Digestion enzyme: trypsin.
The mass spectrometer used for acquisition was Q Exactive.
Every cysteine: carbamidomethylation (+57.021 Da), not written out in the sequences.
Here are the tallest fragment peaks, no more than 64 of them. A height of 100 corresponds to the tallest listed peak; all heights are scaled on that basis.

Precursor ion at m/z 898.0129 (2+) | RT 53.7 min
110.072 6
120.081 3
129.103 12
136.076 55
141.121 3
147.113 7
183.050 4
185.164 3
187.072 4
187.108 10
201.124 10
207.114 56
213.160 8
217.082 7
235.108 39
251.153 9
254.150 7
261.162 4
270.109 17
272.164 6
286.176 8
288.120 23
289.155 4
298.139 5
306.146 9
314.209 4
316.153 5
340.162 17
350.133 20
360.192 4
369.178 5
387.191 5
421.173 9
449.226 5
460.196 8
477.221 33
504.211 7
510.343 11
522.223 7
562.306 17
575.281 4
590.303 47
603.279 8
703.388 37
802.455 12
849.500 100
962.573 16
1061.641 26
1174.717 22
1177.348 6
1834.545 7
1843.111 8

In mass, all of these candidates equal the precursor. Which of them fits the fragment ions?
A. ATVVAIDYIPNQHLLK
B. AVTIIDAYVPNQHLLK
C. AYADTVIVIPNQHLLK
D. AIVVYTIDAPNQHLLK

AYADTVIVIPNQHLLK, labeled C.

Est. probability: 99%
Matched peaks: y1 (147.113), y4 (510.343), y7 (849.500), y8 (962.573), y9 (1061.641), y10 (1174.717), b2 (235.108), b3 (306.146), b4 (421.173), b5 (522.223), y1-H2O (129.103), b5-H2O (504.211), b6-H2O (603.279), a2 (207.114), VI-CO internal (185.164), AD internal (187.072), TV internal (201.124), VI internal (213.160), DT internal (217.082), HL internal (251.153), ADT-H2O internal (270.109), ADT internal (288.120), DTV-H2O internal (298.139), TVI internal (314.209), DTV internal (316.153), PNQ internal (340.162), YAD internal (350.133), ADTV internal (387.191), PNQH internal (477.221), PNQHL internal (590.303), PNQHLL internal (703.388), imm H (110.072), imm Y (136.076)